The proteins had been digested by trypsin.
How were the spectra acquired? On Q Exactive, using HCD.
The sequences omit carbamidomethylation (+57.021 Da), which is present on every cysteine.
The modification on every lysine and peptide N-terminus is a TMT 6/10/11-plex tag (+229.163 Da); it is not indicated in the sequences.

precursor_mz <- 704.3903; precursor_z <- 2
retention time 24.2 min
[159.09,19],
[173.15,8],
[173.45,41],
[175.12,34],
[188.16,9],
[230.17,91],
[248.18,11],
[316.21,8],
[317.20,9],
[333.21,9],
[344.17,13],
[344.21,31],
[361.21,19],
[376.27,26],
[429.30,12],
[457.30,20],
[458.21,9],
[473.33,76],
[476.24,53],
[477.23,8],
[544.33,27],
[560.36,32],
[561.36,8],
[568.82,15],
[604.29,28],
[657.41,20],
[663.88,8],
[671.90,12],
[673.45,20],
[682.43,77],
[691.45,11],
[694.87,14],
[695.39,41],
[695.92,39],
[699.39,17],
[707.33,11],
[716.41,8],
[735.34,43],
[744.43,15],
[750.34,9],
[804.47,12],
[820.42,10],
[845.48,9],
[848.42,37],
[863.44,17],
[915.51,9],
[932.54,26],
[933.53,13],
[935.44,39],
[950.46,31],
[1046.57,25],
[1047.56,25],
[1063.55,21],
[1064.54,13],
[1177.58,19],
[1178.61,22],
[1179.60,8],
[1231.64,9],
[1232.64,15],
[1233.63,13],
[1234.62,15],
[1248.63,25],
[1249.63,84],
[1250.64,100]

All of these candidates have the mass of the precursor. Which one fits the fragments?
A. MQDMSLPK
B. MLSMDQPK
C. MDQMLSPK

Option: C; peptide: MDQMLSPK. Matched b and y ions: 9 for A, 6 for B and 13 for C.

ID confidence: confident
Peaks accounted for: 376.27 = y1 | 473.33 = y2 | 560.36 = y3 | 673.45 = y4 | 804.47 = y5 | 932.54 = y6 | 1047.56 = y7 | 361.21 = b1 | 476.24 = b2 | 604.29 = b3 | 735.34 = b4 | 848.42 = b5 | 935.44 = b6 | 915.51 = y6-NH3 | 333.21 = a1 | 707.33 = a4 | 820.42 = a5 | 695.39 = prec-H2O(2+) | 230.17 = whole tag
Likely co-fragmented peptide: NLSISTSNWR, 2+, precursor 703.88. Ions: 175.12 = y1 | 457.30 = b2 | 544.33 = b3 | 657.41 = b4 | 750.34 = y6 | 863.44 = y7 | 950.46 = y8 | 1046.57 = b8 | 1063.55 = y9 | 1232.64 = b9